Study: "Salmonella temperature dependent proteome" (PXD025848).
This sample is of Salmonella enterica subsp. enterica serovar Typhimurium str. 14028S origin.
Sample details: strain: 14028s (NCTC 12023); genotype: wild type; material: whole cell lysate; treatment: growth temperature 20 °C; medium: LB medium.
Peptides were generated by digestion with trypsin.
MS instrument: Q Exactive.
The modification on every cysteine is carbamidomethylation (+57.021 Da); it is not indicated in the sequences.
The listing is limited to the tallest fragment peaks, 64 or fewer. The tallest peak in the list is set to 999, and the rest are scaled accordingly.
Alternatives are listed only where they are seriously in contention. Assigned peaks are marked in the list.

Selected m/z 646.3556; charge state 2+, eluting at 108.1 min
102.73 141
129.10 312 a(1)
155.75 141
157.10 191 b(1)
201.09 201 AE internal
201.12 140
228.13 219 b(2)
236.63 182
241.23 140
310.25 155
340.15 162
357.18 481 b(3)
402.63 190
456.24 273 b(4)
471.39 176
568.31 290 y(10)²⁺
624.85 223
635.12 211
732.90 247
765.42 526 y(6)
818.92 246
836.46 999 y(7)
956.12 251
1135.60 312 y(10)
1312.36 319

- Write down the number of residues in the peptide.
  The peptide is 11 residues long.

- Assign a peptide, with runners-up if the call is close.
  (+43.01)-LAEVAGEYLRK
How sure: fairly high, 85%

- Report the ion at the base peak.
  It is y(7) at m/z 836.46: the last 7 residues (AGEYLRK), charge 1+.

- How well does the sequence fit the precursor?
  The m/z should be 646.3539 in theory, so the error is +2.7 ppm.

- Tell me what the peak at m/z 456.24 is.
  At m/z 456.24 the ion is b(4), which denotes the first 4 residues (LAEV), charge 1+.

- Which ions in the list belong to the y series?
  y6, y7 and y10.